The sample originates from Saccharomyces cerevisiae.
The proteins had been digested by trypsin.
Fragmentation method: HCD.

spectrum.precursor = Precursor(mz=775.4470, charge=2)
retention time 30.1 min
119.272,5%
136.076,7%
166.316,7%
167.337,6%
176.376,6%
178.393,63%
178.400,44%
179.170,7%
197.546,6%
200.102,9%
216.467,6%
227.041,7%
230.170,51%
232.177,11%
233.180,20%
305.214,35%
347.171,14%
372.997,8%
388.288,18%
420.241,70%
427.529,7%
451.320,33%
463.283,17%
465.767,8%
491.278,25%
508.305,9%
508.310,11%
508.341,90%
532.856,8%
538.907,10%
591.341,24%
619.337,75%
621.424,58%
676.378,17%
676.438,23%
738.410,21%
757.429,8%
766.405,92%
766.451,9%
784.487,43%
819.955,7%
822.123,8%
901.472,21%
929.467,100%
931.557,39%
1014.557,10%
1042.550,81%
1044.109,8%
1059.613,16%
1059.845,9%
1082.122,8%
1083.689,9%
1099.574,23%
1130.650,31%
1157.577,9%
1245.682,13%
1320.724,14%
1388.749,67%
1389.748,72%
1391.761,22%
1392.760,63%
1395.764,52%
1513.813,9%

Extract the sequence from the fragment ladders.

The neutral mass is 1548.879 Da for the 2+ precursor at m/z 775.4470.

y ladder, starting at 19.018 for water plus a proton, read from the C-terminus:
y1 451.320: +432.302 = K(+304.21)
y2 508.341: +57.021 = G
y3 621.424: +113.083 = L/I
y4 784.487: +163.063 = Y
y5 931.557: +147.070 = F
y6 1059.613: +128.056 = Q
y7 1130.650: +71.037 = A
Gap from the last y ion to MH+: 419.24 = D with the terminal +304.21

b series, N-terminal residue first, counted from a proton (1.007):
b1 420.241: +419.234 = D with the terminal +304.21
b2 491.278: +71.037 = A
b3 619.337: +128.059 = Q
b4 766.405: +147.068 = F
b5 929.467: +163.062 = Y
b6 1042.550: +113.083 = L/I
b7 1099.574: +57.024 = G
The gap from the last b ion to the whole peptide (MH+, less water) is 432.30, which corresponds to K(+304.21)

The peptide [TMTpro]-DAQFYLGK[TMTpro] is the match, with a theoretical mass of 1548.880 Da. The steps do not tell L from I, so the letters chosen there are not shown by the ladders.

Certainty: high
Ion assignments: 136.08 (immonium Y), 200.10 (AQ internal), 305.21 (whole tag), 347.17 (AQF internal), 420.24 (b1), 451.32 (y1), 463.28 (a2), 491.28 (b2), 508.34 (y2), 591.34 (a3), 619.34 (b3), 621.42 (y3), 738.41 (a4), 766.41 (b4), 784.49 (y4), 901.47 (a5), 929.47 (b5), 931.56 (y5), 1014.56 (a6), 1042.55 (b6), 1059.61 (y6), 1099.57 (b7), 1130.65 (y7)